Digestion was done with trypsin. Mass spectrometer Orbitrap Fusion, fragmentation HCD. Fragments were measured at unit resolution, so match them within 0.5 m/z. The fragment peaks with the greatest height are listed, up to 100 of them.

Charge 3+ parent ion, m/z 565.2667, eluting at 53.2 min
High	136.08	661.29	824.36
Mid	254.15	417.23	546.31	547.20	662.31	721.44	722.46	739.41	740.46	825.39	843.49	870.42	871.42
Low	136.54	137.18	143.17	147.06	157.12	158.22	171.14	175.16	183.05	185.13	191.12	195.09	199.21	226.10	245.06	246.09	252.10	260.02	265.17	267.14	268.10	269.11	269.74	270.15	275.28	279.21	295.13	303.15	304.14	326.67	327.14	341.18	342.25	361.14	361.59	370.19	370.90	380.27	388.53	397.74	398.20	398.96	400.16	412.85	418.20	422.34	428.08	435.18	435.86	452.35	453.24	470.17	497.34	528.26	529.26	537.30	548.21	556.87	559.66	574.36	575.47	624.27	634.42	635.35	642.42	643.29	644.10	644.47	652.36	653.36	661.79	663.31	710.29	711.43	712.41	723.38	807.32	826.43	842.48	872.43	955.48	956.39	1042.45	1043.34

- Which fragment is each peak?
  175.16 -> y1 +R, 246.09 -> y2 +A, 303.15 -> y3 +G, 417.23 -> y4 +N, 546.31 -> y5 +E, 661.29 -> y6 +D, 824.36 -> y7 +Y, 412.85 -> y7(2+), 955.48 -> y8 +M, 1042.45 -> y9 +S, 254.15 -> b2 +PR, 452.35 -> b4 +PT, 652.36 -> b6 +LS, 739.41 -> b7 +S, 370.19 -> b7(2+), 870.42 -> b8 +M, 435.86 -> b8(2+), 157.12 -> y1-H2O, 400.16 -> y4-NH3, 528.26 -> y5-H2O, 529.26 -> y5-NH3, 643.29 -> y6-H2O, 435.18 -> b4-NH3, 634.42 -> b6-H2O, 537.30 -> a5, 136.08 -> Imm-Y, 418.20 -> y4 M+1, 644.10 -> y6-H2O M+1, 740.46 -> b7 M+1

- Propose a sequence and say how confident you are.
  PRPTLSSMYDENGAR (confidence 99%)

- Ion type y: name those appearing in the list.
  y1, y2, y3, y4, y5, y6, y7, y8 and y9.

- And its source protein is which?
  RRM domain-containing protein (AB1Y20_016262, A0AB34IC98), residues 104 to 118.

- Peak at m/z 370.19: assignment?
  mz=370.19; ion=b7(2+); description=the first 7 residues (PRPTLSS), charge 2+